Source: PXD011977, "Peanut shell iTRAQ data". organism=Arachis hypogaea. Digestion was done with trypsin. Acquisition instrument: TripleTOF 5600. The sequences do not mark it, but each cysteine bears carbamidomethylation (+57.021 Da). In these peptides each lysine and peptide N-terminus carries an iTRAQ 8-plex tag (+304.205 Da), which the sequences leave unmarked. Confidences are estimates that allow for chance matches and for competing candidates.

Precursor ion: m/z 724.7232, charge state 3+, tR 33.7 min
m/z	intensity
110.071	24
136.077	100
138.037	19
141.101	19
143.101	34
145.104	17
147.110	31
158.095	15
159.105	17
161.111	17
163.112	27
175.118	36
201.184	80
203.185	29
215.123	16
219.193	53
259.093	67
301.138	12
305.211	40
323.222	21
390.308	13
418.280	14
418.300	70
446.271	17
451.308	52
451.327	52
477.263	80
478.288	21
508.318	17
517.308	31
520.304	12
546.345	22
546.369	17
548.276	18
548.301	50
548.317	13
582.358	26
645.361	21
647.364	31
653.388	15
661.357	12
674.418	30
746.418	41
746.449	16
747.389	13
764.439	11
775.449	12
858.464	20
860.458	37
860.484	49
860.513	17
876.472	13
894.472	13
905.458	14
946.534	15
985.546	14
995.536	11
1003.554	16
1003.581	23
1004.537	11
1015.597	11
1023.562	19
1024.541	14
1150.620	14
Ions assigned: y1 (175.118); y4 (446.271); y5 (517.308); y6 (645.361); y7 (746.418); y9 (946.534); y10 (1003.554); y11 (1150.620); b1 (418.300); b2 (546.345); b3 (674.418); y1-NH3 (158.095); y4-NH3²⁺ (215.123); y10-H2O (985.546); b6-H2O (1004.537); a1 (390.308); Imm-Y (136.077); tag ion (305.211)
Likeliest peptide: IQQANYFGSLTQASAIR
ID confidence: 90%
Chemical formula: C89[13C]7H154N27[15N]O29
Calculated monoisotopic mass: 2171.1642 Da
Mass error: -7.5 ppm
Intensity explained: 30%
Measured neutral mass: 2171.148 Da